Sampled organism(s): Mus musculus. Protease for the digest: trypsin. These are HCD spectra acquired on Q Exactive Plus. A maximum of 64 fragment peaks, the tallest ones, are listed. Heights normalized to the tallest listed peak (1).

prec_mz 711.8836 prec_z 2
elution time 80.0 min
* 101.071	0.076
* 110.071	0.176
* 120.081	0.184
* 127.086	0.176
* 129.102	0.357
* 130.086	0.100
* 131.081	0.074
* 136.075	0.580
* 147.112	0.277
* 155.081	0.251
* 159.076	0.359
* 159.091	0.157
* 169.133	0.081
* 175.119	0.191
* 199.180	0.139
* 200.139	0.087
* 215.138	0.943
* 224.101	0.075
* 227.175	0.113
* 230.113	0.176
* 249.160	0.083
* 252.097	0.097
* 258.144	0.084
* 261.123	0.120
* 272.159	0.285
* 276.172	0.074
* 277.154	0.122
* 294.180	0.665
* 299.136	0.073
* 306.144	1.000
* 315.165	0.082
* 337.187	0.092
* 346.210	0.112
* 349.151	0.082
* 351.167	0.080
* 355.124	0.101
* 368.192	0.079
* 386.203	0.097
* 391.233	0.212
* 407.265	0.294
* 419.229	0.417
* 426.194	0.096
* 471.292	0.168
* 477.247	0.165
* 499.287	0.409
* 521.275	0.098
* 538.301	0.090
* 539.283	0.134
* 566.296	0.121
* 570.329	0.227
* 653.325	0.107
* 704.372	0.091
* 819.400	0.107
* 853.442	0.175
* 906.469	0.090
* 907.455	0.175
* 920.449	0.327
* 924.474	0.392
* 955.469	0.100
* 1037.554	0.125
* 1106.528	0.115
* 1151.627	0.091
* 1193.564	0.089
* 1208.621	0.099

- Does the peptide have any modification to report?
  None to report.

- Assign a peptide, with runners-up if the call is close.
  KADALPEGAALNGPV
Confidence: firm, 99%

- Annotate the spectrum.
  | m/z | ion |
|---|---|
| 215.138 | y2 |
| 499.287 | b5 |
| 924.474 | b10 |
| 272.159 | y3 |
| 570.329 | y6 |
| 853.442 | b9 |
| 907.455 | b10-17 |
| 471.292 | a5 |
| 539.283 | int PEGAAL |
| 1037.554 | b11 |
| 1208.621 | b13 |
| 386.203 | b4 |
| 426.194 | int PEGAA |
| 906.469 | b10-18 |
| 200.139 | b2 |
| 315.165 | b3 |
| 368.192 | b4-18 |

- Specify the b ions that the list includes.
  b2, b3, b4, b5, b9, b10, b11 and b13.

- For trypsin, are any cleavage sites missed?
  1, C-terminal to K1.

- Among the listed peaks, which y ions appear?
  y2, y3 and y6.